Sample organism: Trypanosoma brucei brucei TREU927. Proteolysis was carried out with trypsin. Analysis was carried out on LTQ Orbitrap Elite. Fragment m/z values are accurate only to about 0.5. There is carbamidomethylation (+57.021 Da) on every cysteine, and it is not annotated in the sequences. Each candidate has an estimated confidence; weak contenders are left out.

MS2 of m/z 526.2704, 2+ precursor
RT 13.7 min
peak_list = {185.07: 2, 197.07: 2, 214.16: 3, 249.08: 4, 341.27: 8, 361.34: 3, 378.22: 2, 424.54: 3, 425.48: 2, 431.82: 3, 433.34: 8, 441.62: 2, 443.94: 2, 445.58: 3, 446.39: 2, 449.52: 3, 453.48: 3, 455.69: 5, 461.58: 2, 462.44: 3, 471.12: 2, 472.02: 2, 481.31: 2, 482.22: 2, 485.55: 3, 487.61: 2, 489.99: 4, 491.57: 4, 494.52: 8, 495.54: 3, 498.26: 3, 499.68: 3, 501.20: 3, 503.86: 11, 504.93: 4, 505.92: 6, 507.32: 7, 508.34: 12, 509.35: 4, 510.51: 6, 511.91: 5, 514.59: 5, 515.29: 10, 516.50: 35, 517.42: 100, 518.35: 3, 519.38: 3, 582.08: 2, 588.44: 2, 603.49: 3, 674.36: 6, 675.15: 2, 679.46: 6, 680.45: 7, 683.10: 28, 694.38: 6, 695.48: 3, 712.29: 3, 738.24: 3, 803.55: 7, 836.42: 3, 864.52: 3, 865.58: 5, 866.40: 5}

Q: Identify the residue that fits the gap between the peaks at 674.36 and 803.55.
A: The gap is 129.19, which matches glutamate (E), residue mass 129.04.

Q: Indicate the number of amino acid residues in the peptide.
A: 9 residues in total.

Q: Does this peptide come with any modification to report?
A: Yes, namely oxidation on M1.

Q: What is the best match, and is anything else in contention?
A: {"M[Oxidation]TEALETIK": "95%"}

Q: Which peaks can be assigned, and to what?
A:
ion	m/z
b2	249.08
y3	361.34
b3	378.22
precursor-H2O²⁺	517.42
y5	603.49
y6	674.36
y7	803.55

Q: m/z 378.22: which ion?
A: Assignment for m/z 378.22: b3, i.e. the first 3 residues (MTE), charge 1+.